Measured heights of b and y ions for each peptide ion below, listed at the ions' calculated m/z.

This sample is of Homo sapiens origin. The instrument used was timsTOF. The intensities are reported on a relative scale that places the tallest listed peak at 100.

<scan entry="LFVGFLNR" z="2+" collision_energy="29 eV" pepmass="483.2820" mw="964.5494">
<mz>261.160 402.246 417.250 549.314 564.318 606.336 705.404 852.473</mz>
<height>5 34 17 17 11 84 100 11</height>
<ann>"b2" "y3" "b4" "y4" "b5" "y5" "y6" "y7"</ann>
</scan>

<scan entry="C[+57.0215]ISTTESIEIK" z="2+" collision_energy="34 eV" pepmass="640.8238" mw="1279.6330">
<mz>274.122 361.154 389.239 589.356 718.398 779.324 819.446 920.494 1007.526 1021.451 1120.610</mz>
<height>57 42 37 57 100 20 49 50 63 39 26</height>
<ann>"b2" "b3" "y3" "y5" "y6" "b7" "y7" "y8" "y9" "b9" "y10"</ann>
</scan>

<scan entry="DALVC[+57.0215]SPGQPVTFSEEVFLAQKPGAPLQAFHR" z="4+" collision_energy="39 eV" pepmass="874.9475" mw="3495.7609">
<mz>300.155 399.224 434.743 530.283 547.299 559.254 611.346 646.286 658.342 710.894 767.436 840.970 868.479 890.504 928.419 955.026 1019.547 1025.472 1063.063 1093.590 1124.541 1136.597 1187.121 1221.685 1225.588 1285.182 1349.744 1426.248 1549.779</mz>
<height>55 38 34 29 100 20 64 24 71 71 76 36 45 78 53 39 56 39 68 28 41 26 30 37 18 88 21 25 19</height>
<ann>"b3" "b4" "y7^2" "y4" "y10^2" "b5" "y11^2" "b6" "y5" "y13^2" "y14^2" "y15^2" "y7" "y16^2" "b9" "y17^2" "y18^2" "b10" "y19^2" "y10" "b11" "y20^2" "y21^2" "y11" "b12" "y23^2" "y12" "y26^2" "y28^2"</ann>
</scan>

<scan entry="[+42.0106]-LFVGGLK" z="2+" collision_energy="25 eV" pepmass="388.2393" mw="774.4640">
<mz>260.197 303.170 317.218 374.240 473.308 516.282 620.377</mz>
<height>32 73 56 73 100 52 82</height>
<ann>"y2" "b2" "y3" "y4" "y5" "b5" "y6"</ann>
</scan>

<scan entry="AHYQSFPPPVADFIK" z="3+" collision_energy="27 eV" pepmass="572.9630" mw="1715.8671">
<mz>407.265 443.755 492.282 500.225 587.257 593.329 673.361 692.398 734.326 789.451 886.503</mz>
<height>100 81 71 71 22 44 18 29 35 32 46</height>
<ann>"y3" "y8^2" "y9^2" "b4" "b5" "y5" "y12^2" "y6" "b6" "y7" "y8"</ann>
</scan>

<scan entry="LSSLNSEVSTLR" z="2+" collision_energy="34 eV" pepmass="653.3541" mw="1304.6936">
<mz>201.123 288.203 389.251 401.239 476.283 515.282 575.351 704.394 731.357 791.426 830.425 905.469 1018.505 1018.553 1105.585 1192.617</mz>
<height>14 26 19 19 43 28 100 34 22 56 29 83 16 58 39 21</height>
<ann>"b2" "y2" "y3" "b4" "y4" "b5" "y5" "y6" "b7" "y7" "b8" "y8" "b10" "y9" "y10" "y11"</ann>
</scan>

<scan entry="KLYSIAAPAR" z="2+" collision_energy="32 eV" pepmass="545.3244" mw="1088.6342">
<mz>242.186 343.209 405.250 414.246 485.283 492.282 598.367 605.366 685.399 747.440 848.462 915.530 961.547</mz>
<height>24 34 31 29 21 26 27 24 100 42 42 26 47</height>
<ann>"b2" "y3" "b3" "y4" "y5" "b4" "y6" "b5" "y7" "b7" "y8" "b9" "y9"</ann>
</scan>

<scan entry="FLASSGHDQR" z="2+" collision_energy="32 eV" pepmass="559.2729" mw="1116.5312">
<mz>261.160 303.178 332.197 418.204 555.263 612.285 699.317 786.349 815.368 857.386 970.470</mz>
<height>38 44 16 29 16 40 10 100 16 80 10</height>
<ann>"b2" "y2" "b3" "y3" "y4" "y5" "y6" "y7" "b8" "y8" "y9"</ann>
</scan>